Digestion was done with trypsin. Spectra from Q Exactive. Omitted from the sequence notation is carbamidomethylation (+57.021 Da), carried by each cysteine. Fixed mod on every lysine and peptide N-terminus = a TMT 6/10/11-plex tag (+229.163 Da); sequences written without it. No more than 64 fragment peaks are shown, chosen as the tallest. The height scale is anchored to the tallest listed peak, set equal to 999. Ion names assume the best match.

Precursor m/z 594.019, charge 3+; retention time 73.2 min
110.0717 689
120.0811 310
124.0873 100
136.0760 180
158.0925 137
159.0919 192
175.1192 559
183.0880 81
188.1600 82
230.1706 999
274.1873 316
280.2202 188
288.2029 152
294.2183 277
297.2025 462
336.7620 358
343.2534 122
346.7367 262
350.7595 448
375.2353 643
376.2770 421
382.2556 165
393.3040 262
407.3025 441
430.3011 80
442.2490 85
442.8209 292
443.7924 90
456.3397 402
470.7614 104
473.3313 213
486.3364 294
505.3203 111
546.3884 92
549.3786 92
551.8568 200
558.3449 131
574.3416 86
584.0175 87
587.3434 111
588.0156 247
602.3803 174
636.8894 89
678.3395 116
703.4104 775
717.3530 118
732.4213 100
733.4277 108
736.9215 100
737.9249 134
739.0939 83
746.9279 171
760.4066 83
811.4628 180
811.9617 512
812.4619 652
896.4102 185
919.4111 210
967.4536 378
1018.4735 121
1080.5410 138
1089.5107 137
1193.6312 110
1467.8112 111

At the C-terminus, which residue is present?
Arginine (R).

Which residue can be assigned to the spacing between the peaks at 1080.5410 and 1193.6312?
Taking the difference yields 113.0902, in agreement with leucine or isoleucine (L/I), residue mass 113.0841.

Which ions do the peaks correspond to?
cleaved tag = 230.1706; b9++ = 703.4104; y3 = 375.2353; y1 = 175.1192; b2++ = 350.7595; b3++ = 407.3025; y9 = 967.4536; b5++ = 486.3364; b4++ = 442.8209; b1++ = 294.2183; p-H2O+++ = 588.0156; b6++ = 551.8568; y8 = 896.4102; b7++ = 602.3803; b10++ = 746.9279; y2 = 288.2029; y10 = 1080.5410; y1-NH3 = 158.0925; b10-H2O++ = 737.9249; y6 = 678.3395; y11 = 1193.6312; b8-H2O++ = 636.8894

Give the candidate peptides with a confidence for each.
KLIASMTSDSLR
Estimated confidence: 99%
Also possible: none